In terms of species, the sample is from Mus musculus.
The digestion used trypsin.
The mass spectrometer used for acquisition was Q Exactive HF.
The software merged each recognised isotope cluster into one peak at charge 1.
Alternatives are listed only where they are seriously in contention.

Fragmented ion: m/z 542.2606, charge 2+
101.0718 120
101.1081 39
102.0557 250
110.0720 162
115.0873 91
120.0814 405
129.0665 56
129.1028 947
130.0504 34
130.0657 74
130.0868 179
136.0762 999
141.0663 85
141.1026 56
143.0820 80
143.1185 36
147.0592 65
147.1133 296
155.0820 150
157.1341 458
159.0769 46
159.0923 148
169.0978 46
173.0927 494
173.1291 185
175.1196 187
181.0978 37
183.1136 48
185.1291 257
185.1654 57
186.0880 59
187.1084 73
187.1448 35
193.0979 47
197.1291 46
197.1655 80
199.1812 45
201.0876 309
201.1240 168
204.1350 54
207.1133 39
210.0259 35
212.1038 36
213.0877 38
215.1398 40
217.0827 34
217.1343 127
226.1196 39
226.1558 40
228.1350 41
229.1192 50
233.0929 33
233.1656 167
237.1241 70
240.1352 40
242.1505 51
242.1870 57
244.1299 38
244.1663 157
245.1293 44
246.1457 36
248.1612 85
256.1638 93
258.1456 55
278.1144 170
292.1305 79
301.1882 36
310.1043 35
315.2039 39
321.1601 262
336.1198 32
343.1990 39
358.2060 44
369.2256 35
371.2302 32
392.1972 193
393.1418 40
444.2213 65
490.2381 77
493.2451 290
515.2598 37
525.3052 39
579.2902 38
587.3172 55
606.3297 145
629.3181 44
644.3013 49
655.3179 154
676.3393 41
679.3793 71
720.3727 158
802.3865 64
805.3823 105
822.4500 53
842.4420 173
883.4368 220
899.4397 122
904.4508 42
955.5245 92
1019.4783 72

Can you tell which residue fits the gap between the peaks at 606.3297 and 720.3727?
A difference of 114.0430 is observed; it matches asparagine (N), residue mass 114.0429.

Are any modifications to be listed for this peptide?
Reportable modification: yes; propionamide on C8.

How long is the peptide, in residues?
9 amino acid residues.

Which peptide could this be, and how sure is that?
AEYNLTAC[+71.0371]K (prob. 90%)

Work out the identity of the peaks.
imm K = 101.1081; imm E = 102.0557; y1-H2O = 129.1028; y1-NH3 = 130.0868; imm Y = 136.0762; y1 = 147.1133; a2 = 173.0927; b2 = 201.0876; y2 = 321.1601; y3 = 392.1972; y4 = 493.2451; y5 = 606.3297; y6 = 720.3727; y7 = 883.4368